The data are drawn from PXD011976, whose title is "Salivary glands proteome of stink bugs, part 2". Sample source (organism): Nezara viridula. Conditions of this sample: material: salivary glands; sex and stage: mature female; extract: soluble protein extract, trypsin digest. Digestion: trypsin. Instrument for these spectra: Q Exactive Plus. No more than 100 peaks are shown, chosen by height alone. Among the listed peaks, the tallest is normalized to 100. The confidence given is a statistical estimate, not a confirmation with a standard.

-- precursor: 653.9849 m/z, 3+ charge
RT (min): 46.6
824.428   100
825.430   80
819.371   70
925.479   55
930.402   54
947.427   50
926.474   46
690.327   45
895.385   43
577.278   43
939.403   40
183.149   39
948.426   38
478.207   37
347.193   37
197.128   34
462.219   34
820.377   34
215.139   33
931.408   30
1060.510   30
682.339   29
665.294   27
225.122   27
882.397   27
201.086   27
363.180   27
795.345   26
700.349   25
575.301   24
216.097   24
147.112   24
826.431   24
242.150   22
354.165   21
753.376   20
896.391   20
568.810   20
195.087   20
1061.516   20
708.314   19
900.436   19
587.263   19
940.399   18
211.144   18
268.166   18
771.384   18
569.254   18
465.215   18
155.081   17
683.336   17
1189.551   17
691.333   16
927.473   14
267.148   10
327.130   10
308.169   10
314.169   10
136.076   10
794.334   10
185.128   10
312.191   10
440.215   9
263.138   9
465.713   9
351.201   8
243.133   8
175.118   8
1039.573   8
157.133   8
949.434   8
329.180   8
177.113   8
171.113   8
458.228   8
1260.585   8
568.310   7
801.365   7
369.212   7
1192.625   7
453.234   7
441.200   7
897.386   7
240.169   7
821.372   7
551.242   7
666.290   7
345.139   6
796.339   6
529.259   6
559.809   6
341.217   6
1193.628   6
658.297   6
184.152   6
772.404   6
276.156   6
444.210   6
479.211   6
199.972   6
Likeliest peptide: ELESQLAELQEDLDAEK
Confidence: 0.99
Explained intensity: 48% | Cleavages seen: 13 of 16 | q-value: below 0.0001 | Source protein: Myosin motor domain-containing protein (NEZAVI_LOCUS5742, A0A9P0EHI9) | Observed mass: 1958.933 Da | Residues the ladder does not order: E1-L2, E3-Q5
Annotated peaks:
819.371	y7
930.402	y8-NH3
947.427	y8
690.327	y6
948.426	y8 13C
347.193	y3
462.219	y4
820.377	y7 13C
215.139	a2
931.408	y8-NH3 13C
1060.510	y9
682.339	b6-H2O
225.122	b2-H2O
201.086	internal-AE
700.349	b6
575.301	y5
216.097	internal-SQ
147.112	y1
242.150	internal-QL
354.165	b3-H2O
753.376	b7-H2O
1061.516	y9 13C
900.436	b8
587.263	b5
771.384	b7
569.254	b5-H2O
465.215	y8-H2O^2+
683.336	b6-H2O 13C
1189.551	y10
691.333	y6 13C
327.130	internal-ESQ-H2O
314.169	internal-LAE
185.128	internal-LA
465.713	y8-H2O^2+ 13C
243.133	b2
157.133	internal-LA-CO
949.434	y8 13C2
329.180	y3-H2O
1260.585	y11
801.365	y7-H2O
441.200	b4-H2O
345.139	internal-ESQ
276.156	y2
444.210	y4-H2O